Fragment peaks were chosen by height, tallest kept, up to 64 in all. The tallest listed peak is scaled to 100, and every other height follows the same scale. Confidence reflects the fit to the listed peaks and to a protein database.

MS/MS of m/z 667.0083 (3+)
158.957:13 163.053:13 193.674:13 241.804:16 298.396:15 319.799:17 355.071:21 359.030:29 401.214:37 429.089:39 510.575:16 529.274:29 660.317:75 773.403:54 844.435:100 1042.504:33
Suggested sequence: VVNWLDEWIALMQPER
Posterior probability: 0.90
Elemental formula: C92H139N23O25S | Calculated monoisotopic mass: 1998.0033 Da | Mass error: -0.1 ppm | Share of listed intensity explained: 63% | Backbone bonds with an ion: 6 of 15 | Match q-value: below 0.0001 | Protein's organism: Ferrimicrobium acidiphilum | Neutral mass: 1998.003 Da | Residues whose order the peaks leave open: V1-W8, P14-R16
Fragment assignments: 401.214 = y3, 529.274 = y4, 660.317 = y5, 773.403 = y6, 844.435 = y7, 1042.504 = b8

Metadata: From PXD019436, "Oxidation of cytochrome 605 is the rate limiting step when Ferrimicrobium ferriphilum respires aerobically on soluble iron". Organism(s): Ferrimicrobium acidiphilum DSM 19497. Conditions of this sample: strain: DSM 19497; material: cells. Digest: trypsin. Instrument = Orbitrap Fusion; fragmentation = HCD.